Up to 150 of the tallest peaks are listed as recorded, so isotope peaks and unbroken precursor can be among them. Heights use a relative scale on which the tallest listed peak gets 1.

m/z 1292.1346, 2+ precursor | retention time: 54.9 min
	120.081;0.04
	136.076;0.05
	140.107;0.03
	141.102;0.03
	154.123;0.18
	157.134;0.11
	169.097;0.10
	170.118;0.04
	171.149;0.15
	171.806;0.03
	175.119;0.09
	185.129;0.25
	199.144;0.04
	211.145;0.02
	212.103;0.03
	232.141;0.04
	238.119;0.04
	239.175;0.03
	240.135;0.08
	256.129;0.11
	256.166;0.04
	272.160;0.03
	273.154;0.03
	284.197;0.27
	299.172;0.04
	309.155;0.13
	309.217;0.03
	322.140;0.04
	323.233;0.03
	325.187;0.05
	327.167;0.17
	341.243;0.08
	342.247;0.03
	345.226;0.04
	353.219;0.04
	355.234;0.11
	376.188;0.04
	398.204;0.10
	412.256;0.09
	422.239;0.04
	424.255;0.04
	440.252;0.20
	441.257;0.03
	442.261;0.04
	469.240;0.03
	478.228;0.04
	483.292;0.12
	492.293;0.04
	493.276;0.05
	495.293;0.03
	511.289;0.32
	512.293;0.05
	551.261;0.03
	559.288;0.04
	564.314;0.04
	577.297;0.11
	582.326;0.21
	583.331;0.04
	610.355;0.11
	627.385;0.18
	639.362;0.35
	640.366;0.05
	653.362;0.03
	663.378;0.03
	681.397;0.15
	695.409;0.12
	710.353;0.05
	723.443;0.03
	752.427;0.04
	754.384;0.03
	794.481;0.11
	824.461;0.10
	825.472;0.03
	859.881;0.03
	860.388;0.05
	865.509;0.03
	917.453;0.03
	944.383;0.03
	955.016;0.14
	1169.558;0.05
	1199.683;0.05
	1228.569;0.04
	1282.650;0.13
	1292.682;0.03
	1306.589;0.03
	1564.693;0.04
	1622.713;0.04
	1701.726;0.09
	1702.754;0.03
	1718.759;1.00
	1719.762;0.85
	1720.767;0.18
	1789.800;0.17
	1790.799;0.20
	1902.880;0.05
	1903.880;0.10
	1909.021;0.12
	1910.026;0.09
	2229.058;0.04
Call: ALVAPASALAPGGNSGNSMYDFFLGR
Probability correct: 0.99
Modifications: none | Formula: C115H175N31O35S | Calculated monoisotopic mass: 2582.2588 Da | Bond coverage: 16 of 25 | From protein: Delta(14)-sterol reductase TM7SF2 (Tm7sf2, Q71KT5) | Species: Mus musculus | Neutral mass: 2582.255 Da
Fragment annotation: 120.081 imm F | 136.076 imm Y | 141.102 internal-AP-CO | 157.134 a2 | 169.097 internal-AP | 175.119 y1 | 185.129 b2 | 212.103 internal-PGG | 232.141 y2 | 238.119 internal-PAS-H2O | 240.135 internal-APA | 256.129 internal-PAS | 256.166 internal-ALA | 272.160 internal-SAL | 284.197 b3 | 327.167 internal-APAS | 345.226 y3 | 353.219 internal-ALAP | 355.234 b4 | 440.252 internal-PASAL | 441.257 internal-PASAL M+1 | 492.293 y4 | 511.289 internal-PASALA | 512.293 internal-PASALA M+1 | 610.355 b7 | 639.362 y5 | 640.366 y5 M+1 | 663.378 b8-H2O | 681.397 b8 | 754.384 y6 | 794.481 b9 | 859.881 y16^2 | 860.388 y16^2 M+1 | 865.509 b10 | 917.453 y7 | 1306.589 y11 | 1564.693 y14 | 1701.726 y16-NH3 | 1718.759 y16 | 1719.762 y16 M+1 | 1720.767 y16 M+2 | 1789.800 y17 | 1790.799 y17 M+1 | 1902.880 y18 | 1903.880 y18 M+1 | 2229.058 y22

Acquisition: The material is from Mus musculus. Sample conditions: strain: NIH3T3; material: cell lysate; extract: biotinylated 20(S)-hydroxycholesterol probe pulldown. Enzyme: trypsin. Ions fragmented via HCD.